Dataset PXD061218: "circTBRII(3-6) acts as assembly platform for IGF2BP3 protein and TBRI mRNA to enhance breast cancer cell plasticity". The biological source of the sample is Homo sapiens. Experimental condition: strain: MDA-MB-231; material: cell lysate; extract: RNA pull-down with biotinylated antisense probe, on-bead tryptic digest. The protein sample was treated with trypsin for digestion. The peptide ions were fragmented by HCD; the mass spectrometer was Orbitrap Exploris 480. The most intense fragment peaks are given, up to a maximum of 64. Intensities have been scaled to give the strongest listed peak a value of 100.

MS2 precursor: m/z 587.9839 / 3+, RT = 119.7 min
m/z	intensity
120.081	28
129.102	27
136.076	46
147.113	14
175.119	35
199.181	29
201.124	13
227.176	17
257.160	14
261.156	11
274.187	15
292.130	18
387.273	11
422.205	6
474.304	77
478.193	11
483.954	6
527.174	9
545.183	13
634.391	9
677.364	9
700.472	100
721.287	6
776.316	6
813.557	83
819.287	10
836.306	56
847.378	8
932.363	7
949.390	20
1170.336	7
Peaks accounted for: 175.119: y1, 274.187: y2, 387.273: y3, 474.304: y4, 700.472: y6, 813.557: y7, 292.130: b2, 478.193: b4, 836.306: b7, 949.390: b8, 257.160: y2-NH3, 819.287: b7-NH3, 932.363: b8-NH3, 199.181: internal-II-CO, 201.124: internal-LS, 227.176: internal-II, 136.076: Imm-Y
What it could be:
1. YQGEENDIILLSLVR (firm, 99%)
Molecular formula: C78H128N20O26
Monoisotopic mass: 1760.9309 Da
Precursor mass error: -0.6 ppm
Share of listed intensity explained: 78%
Bonds covered: 9 of 14
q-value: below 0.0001
Organism: Homo sapiens
Order not fixed by the main ion series: Y1-Q2, G3-E4, E5-D7